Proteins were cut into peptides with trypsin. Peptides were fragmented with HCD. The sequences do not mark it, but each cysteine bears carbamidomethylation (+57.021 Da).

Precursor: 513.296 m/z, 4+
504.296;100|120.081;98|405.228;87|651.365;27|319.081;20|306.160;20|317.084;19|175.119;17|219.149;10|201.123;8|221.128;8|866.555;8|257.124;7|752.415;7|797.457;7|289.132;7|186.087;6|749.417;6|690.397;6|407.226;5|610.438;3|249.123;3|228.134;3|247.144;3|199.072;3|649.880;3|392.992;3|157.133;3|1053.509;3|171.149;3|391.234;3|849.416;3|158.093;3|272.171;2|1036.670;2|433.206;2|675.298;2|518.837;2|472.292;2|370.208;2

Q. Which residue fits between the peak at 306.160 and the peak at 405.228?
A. Taking the difference yields 99.068, in agreement with valine (V), residue mass 99.068.

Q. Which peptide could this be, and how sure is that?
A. RKLVINAALGFDTFVVMR
Confidence: 99%

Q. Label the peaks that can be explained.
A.
  120.081 F immonium
  158.093 y1-NH3
  175.119 y1
  186.087 internal NA
  219.149 internal FV-CO
  221.128 internal TF-CO
  228.134 internal IN
  247.144 internal FV
  249.123 internal TF
  257.124 internal NAA
  289.132 y2-NH3
  306.160 y2
  370.208 internal INAA
  405.228 y3
  433.206 internal LGFD
  504.296 y4
  518.837 b10++
  610.438 b5
  649.880 b12++
  651.365 y5
  752.415 y6
  866.555 b8
  1036.670 b10
  1053.509 y9-H2O